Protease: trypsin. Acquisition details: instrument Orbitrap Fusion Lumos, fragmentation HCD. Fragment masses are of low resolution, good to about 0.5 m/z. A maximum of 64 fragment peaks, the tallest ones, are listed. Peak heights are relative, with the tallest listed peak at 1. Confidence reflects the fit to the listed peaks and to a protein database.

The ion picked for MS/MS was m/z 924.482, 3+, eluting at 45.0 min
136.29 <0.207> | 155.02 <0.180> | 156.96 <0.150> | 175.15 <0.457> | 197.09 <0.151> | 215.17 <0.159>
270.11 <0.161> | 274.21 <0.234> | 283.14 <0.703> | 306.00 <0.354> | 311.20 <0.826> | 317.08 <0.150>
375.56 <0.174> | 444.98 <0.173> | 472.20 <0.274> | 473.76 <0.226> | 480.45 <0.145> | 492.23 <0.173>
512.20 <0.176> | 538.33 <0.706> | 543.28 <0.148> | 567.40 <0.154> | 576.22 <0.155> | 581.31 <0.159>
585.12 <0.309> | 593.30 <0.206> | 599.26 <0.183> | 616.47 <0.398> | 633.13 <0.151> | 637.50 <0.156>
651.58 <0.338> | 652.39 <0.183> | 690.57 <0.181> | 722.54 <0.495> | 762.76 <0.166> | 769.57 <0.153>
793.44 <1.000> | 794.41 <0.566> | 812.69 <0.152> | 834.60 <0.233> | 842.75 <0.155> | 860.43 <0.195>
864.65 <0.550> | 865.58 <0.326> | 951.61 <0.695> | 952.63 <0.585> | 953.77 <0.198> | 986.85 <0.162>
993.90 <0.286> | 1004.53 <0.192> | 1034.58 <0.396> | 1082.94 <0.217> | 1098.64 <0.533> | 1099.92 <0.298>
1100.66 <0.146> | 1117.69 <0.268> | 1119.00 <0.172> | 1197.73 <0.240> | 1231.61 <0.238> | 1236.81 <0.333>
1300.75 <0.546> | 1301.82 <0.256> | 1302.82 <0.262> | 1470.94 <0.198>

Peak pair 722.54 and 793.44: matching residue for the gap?
The spacing comes out at 70.90. That corresponds to alanine (A), residue mass 71.04.

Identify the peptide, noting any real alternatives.
FYITGFFQILAGLCVM[Oxidation]SAAAIYTVR
Conf.: almost certain

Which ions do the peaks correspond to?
{"793.44": "y_7", "311.20": "b_2", "538.33": "y_4", "283.14": "a_2", "951.61": "y_9", "794.41": "y_7 M+1", "864.65": "y_8", "1300.75": "y_12", "1098.64": "y_10", "722.54": "y_6", "175.15": "y_1", "865.58": "y_8 M+1", "1117.69": "b_9", "1197.73": "y_11", "1231.61": "y_23++", "274.21": "y_2", "136.29": "Imm-Y", "1470.94": "y_14", "1004.53": "b_8", "1100.66": "b_9-NH3"}

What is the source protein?
Peripheral myelin protein 22 (Pmp22, P16646), residues 96 to 120.